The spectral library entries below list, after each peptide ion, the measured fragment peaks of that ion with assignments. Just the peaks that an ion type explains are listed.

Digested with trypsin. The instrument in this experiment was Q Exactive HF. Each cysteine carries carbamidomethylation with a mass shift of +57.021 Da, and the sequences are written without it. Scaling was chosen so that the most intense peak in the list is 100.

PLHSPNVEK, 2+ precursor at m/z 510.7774
72.08/57.3 = V immonium
84.04/9.6 = E-H2O immonium
84.08/33.8 = K-NH3 immonium
86.10/27.4 = L/I immonium
87.06/4.8 = N immonium
102.06/22.5 = E immonium
110.07/100.0 = H immonium
129.10/49.8 = y1-H2O
130.09/43.3 = y1-NH3
147.11/52.4 = y1
157.10/3.4 = int(SP-CO)
167.08/3.6 = int(SP-H2O)
183.15/72.4 = a2
185.09/8.7 = int(SP)
211.14/9.1 = b2
212.10/15.8 = int(PN)
223.15/3.2 = int(LH-CO)
225.10/29.1 = int(HS)
251.15/15.3 = int(LH)
258.14/23.9 = y2-H2O
276.15/13.1 = y2
311.17/15.3 = int(PNV)
323.67/4.8 = b6(2+)
348.20/13.2 = b3
375.22/10.7 = y3
396.70/26.8 = y7-H2O(2+)
398.20/10.3 = int(SPNV)
405.71/43.3 = y7(2+)
435.23/15.6 = b4
436.19/4.1 = int(HSPN)
440.21/13.4 = int(PNVE)
453.24/7.2 = y8-H2O(2+)
489.26/4.2 = y4
586.32/46.2 = y5
655.33/3.5 = y6-H2O
673.35/47.1 = y6
792.40/14.5 = y7-H2O
810.41/16.3 = y7
Chance of being right: 99%